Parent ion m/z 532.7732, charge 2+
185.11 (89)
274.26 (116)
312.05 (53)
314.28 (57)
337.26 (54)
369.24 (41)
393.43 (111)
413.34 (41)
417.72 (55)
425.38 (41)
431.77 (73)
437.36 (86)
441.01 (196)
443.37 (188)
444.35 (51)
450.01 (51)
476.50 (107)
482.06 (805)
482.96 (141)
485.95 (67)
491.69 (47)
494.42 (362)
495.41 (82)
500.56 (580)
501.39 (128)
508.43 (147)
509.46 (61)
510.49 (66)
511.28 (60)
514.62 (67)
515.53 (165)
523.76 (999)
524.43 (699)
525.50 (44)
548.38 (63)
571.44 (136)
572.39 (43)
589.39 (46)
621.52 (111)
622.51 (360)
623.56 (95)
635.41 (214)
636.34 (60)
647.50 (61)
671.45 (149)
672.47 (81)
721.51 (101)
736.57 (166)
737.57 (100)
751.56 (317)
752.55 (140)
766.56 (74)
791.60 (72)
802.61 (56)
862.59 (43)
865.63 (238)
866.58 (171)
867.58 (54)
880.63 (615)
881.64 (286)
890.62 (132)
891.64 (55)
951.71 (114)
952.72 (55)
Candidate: LAEEQGYVR
Match confidence: confident, 99%
Other possibilities: -
Elemental formula: C46H73N13O16
Calculated monoisotopic mass: 1063.5298 Da
Matched intensity: 46%
Bonds covered: 8 of 8
Taxon: Selaginella moellendorffii
Interpreted peaks:
y2: 274.26
b3: 314.28
b4-H2O: 425.38
y3: 437.36
y7 2+: 441.01
b4: 443.37
b4 13C: 444.35
y8 2+: 476.50
y4: 494.42
y4 13C: 495.41
p-H2O 2+: 523.76
b5: 571.44
b5 13C: 572.39
y5: 622.51
y5 13C: 623.56
y6: 751.56
y6 13C: 752.55
b7: 791.60
y7: 880.63
y7 13C: 881.64
b8: 890.62
b8 13C: 891.64
y8: 951.71
y8 13C: 952.72

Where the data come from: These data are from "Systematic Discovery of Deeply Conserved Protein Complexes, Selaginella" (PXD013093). Organism(s): Selaginella moellendorffii. The peptides come from proteins digested with trypsin. For these measurements the instrument was Orbitrap Fusion Lumos. The fragment scans are low resolution (about ±0.5 m/z).